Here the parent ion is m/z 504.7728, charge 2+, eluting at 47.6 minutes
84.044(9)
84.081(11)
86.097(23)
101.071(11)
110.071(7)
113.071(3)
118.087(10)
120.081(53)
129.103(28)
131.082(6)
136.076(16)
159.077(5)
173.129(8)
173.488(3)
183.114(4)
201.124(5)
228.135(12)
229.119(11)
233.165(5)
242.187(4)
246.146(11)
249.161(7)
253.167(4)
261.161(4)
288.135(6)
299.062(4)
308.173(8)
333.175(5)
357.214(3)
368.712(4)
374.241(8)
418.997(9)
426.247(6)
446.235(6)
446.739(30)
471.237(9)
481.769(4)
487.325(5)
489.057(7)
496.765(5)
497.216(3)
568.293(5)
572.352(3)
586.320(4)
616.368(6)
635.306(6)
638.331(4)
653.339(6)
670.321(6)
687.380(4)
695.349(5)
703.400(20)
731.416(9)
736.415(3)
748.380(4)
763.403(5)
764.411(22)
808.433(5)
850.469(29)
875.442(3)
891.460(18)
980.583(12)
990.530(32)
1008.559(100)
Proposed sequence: GTFSEIKQV (prob. 0.99)
Mods: none
Formula: C45H73N11O15
Monoisotopic mass: 1007.5288 Da
Precursor error: +2.3 ppm
Explained intensity: 40%
Bond coverage: 7 of 8
Protein: E3 ubiquitin-protein ligase HECTD3 (HECTD3, Q5T447)
Peak identities: 84.044 [imm(E-H2O)]; 84.081 [imm(K-NH3)]; 86.097 [imm(L/I)]; 101.071 [imm(Q)]; 118.087 [y1]; 120.081 [imm(F)]; 131.082 [a2]; 159.077 [b2]; 228.135 [y2-H2O]; 229.119 [y2-NH3]; 246.146 [y2]; 288.135 [b3-H2O]; 357.214 [y3-NH3]; 374.241 [y3]; 446.235 [b8^2+]; 487.325 [y4]; 616.368 [y5]; 635.306 [b6]; 703.400 [y6]; 763.403 [b7]; 850.469 [y7]; 891.460 [b8]

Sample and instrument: This one is from Homo sapiens. Recorded for this sample: run type: fraction series; strain: SK-N-MC expressing HLA-A*02:01; material: cells; health: Ewing sarcoma; treatment: untreated; extract: HLA class I peptides (bb7.2 immunoprecipitation); fraction: 6. Prep note: protease digestion skipped. Instrument of acquisition: Orbitrap Fusion.